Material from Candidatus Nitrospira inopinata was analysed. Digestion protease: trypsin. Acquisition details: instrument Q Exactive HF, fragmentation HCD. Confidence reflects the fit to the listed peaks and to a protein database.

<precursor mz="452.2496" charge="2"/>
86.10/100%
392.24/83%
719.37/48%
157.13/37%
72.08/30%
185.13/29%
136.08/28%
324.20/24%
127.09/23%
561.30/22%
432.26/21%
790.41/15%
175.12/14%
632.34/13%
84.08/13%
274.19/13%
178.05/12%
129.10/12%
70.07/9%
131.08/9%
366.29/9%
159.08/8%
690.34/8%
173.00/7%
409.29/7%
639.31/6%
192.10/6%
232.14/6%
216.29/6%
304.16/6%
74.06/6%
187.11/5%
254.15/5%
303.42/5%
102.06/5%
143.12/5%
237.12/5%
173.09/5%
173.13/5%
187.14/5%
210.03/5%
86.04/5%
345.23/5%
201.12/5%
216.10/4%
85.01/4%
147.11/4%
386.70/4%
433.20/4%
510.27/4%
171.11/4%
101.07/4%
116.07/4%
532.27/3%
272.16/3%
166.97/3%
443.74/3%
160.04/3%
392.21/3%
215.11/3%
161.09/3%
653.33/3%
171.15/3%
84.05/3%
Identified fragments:
mz,ion
175.12,y1
232.14,y2
345.23,y3
432.26,y4
561.30,y5
632.34,y6
719.37,y7
790.41,y8
185.13,b2
272.16,b3
215.11,y2-17
386.70,y8-18^2
254.15,b3-18
157.13,a2
131.08,internal-AS-28
143.12,internal-IG-28
159.08,internal-AS
171.11,internal-IG
173.13,internal-SI-28
201.12,internal-SI
84.05,immonium E-18
86.10,immonium L/I
102.06,immonium E
Interpretation: LASAESIGR, probability 99%
Formula: C37H66N12O14
Theoretical neutral mass: 902.4821 Da
Explained intensity: 48%
Cleavages seen: 8 of 8
Precursor neutral mass: 902.485 Da
Stretches of unproven order: none